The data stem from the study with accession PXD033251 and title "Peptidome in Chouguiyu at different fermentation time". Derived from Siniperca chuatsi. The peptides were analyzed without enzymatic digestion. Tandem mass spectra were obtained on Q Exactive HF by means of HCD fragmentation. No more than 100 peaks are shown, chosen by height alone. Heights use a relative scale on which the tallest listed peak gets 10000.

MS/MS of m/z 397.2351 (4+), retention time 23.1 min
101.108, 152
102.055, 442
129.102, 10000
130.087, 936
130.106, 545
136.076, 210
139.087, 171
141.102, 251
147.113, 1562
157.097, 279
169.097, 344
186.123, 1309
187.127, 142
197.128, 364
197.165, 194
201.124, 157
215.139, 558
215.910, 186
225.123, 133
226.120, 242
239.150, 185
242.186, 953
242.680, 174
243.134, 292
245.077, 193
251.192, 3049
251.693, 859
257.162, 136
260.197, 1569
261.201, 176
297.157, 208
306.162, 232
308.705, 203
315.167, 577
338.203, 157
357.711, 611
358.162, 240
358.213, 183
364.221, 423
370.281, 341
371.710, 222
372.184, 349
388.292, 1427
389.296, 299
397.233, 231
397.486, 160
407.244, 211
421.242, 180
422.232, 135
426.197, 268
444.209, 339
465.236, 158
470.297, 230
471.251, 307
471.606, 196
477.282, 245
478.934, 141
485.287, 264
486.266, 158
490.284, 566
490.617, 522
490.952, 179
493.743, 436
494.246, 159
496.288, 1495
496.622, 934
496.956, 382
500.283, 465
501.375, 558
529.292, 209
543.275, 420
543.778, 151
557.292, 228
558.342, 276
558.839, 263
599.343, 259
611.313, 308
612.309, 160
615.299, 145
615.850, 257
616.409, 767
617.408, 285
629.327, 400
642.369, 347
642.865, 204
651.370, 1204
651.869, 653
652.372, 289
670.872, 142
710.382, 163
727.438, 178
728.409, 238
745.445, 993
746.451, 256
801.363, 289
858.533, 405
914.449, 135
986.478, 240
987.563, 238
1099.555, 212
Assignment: VGKADKEIEDLKIK [0.99]
Calculated mass: 1584.9087 Da
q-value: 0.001
Protein match: Troponin I (B9VJM2)
Location: 82-95
Order taken from the database: none
Interpreted peaks: 101.108 = imm. K, 102.055 = imm. E, 129.102 = a(2), 130.087 = y(1)-NH3, 130.106 = a(2) 13C, 139.087 = b(2)-H2O, 147.113 = y(1), 157.097 = b(2), 186.123 = internal GK, 187.127 = internal GK 13C, 215.139 = internal EI-CO, 225.123 = internal EI-H2O, 242.186 = y(2)-H2O, 242.680 = y(4)-NH3²⁺, 243.134 = internal EI, 245.077 = internal ED, 251.192 = y(4)²⁺, 251.693 = y(4)²⁺ 13C, 257.162 = internal GKA, 260.197 = y(2), 261.201 = y(2) 13C, 308.705 = y(5)²⁺, 315.167 = internal KAD, 358.162 = internal IED, 358.213 = y(12)⁴⁺, 364.221 = y(6)-H2O²⁺, 370.281 = y(3)-H2O, 388.292 = y(3), 389.296 = y(3) 13C, 397.233 = precursor⁴⁺, 397.486 = precursor⁴⁺ 13C, 421.242 = b(8)²⁺, 444.209 = internal ADKE, 470.297 = internal DLKI, 471.251 = b(5), 477.282 = y(12)³⁺, 485.287 = y(8)-H2O²⁺, 496.288 = y(13)³⁺, 496.622 = y(13)³⁺ 13C, 496.956 = y(13)³⁺ 13C2, 501.375 = y(4), 543.275 = b(10)²⁺, 543.778 = b(10)²⁺ 13C, 558.342 = y(9)²⁺, 558.839 = y(9)²⁺ 13C, 599.343 = b(6), 615.850 = y(10)²⁺, 616.409 = y(5), 617.408 = y(5) 13C, 642.369 = y(11)-H2O²⁺, 642.865 = y(11)-H2O²⁺ 13C, 651.370 = y(11)²⁺, 651.869 = y(11)²⁺ 13C, 652.372 = y(11)²⁺ 13C2, 710.382 = b(7)-H2O, 727.438 = y(6)-H2O, 728.409 = y(6)-NH3, 745.445 = y(6), 746.451 = y(6) 13C, 858.533 = y(7), 987.563 = y(8)